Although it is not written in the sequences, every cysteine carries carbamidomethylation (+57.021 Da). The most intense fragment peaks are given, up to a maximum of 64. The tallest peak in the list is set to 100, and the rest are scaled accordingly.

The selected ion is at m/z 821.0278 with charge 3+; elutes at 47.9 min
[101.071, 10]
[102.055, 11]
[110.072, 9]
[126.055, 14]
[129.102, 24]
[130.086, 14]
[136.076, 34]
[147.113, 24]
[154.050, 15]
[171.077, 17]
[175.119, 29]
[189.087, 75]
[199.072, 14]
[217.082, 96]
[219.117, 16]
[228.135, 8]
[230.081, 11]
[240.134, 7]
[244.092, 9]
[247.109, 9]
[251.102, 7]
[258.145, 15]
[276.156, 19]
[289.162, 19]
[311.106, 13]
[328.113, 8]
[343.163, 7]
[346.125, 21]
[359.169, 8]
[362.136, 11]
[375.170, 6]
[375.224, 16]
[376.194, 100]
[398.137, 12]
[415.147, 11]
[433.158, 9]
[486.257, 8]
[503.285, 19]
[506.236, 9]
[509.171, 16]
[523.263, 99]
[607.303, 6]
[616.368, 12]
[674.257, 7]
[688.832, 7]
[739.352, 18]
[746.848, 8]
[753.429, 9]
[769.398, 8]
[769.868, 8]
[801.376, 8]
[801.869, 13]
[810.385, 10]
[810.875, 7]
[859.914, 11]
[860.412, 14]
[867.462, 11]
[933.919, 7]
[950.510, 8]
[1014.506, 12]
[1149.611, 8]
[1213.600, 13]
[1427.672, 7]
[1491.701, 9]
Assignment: SEESYM(ox)VQDYAQM(ox)NHIQVEK
Reliability: secure, 99%
Molecular formula: C103H157N27O39S2
Calculated monoisotopic mass: 2460.0573 Da
Precursor error: +1.7 ppm
Intensity explained: 61%
Bond coverage: 16 of 19
Protein match: Rho guanine nucleotide exchange factor 16 (ARHGEF16, Q5VV41)
Observed mass: 2460.062 Da
Residues the ladder does not order: S1-E2, Y5-M6, A11-Q12
Fragment assignments: immonium Q = 101.071, immonium E = 102.055, immonium H = 110.072, y1-H2O = 129.102, y1-NH3 = 130.086, immonium Y = 136.076, y1 = 147.113, a2 = 189.087, b2-H2O = 199.072, b2 = 217.082, int M(ox)V-CO = 219.117, int VQ = 228.135, int QD = 244.092, int M(ox)V = 247.109, int SY = 251.102, y2-H2O = 258.145, y2 = 276.156, int YM(ox) = 311.106, b3-H2O = 328.113, int VQD = 343.163, b3 = 346.125, int M(ox)VQ = 375.170, y3 = 375.224, int SYM(ox) = 398.137, b4-H2O = 415.147, b4 = 433.158, y4-NH3 = 486.257, y4 = 503.285, y10++ = 607.303, y5 = 616.368, y11++ = 688.832, y6 = 753.429, y13-H2O++ = 801.376, y13-NH3++ = 801.869, y13++ = 810.385, y14++ = 859.914, y14++ 13C = 860.412, y7 = 867.462, y8-CH4SO = 950.510, y8 = 1014.506, y10 = 1213.600, y12 = 1491.701

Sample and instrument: The biological source of the sample is Homo sapiens. Conditions of this sample: strain: VCaP; material: prostate cancer cell line. The proteins had been digested by trypsin. The fragmentation method was HCD, and the measurements were made on Q Exactive Plus.